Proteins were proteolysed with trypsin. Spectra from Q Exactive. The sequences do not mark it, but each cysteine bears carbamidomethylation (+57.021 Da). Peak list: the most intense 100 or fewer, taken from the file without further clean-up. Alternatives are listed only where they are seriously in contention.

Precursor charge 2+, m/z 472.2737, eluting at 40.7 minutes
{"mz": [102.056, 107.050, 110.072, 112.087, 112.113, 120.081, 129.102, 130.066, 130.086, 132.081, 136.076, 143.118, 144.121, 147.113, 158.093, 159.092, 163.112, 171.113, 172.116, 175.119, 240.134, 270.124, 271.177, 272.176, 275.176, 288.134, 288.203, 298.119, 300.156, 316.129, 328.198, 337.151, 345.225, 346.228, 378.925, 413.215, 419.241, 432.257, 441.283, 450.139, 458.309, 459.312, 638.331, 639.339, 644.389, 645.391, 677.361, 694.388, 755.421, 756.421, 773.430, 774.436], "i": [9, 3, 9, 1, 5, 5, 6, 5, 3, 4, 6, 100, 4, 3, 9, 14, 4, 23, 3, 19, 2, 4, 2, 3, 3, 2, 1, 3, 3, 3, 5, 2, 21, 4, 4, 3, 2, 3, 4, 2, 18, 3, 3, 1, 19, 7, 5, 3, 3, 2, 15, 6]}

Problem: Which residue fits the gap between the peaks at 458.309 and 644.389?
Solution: The difference is 186.080, which corresponds to tryptophan (W), residue mass 186.079.

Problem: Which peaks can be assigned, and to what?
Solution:
Imm-E: 102.056
Imm-R-NH3: 112.087
a2: 143.118
a2 isotope: 144.121
Imm-W: 159.092
b2: 171.113
b2 isotope: 172.116
y2-NH3: 271.177
EW-CO internal: 288.134
y2: 288.203
EW-H2O internal: 298.119
b3: 300.156
EW internal: 316.129
y3-NH3: 328.198
y3: 345.225
y3 isotope: 346.228
y4-NH3: 441.283
y4: 458.309
y4 isotope: 459.312
b6-H2O: 638.331
b6-H2O isotope: 639.339
y5: 644.389
y5 isotope: 645.391
y6-H2O: 755.421
y6-H2O isotope: 756.421
y6: 773.430
y6 isotope: 774.436

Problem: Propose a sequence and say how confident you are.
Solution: GLEWIGRI
Reliability: firm, 99%

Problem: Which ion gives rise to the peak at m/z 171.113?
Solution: m/z: 171.113 | Ion: b2 | Description: the first 2 residues (GL), charge 1+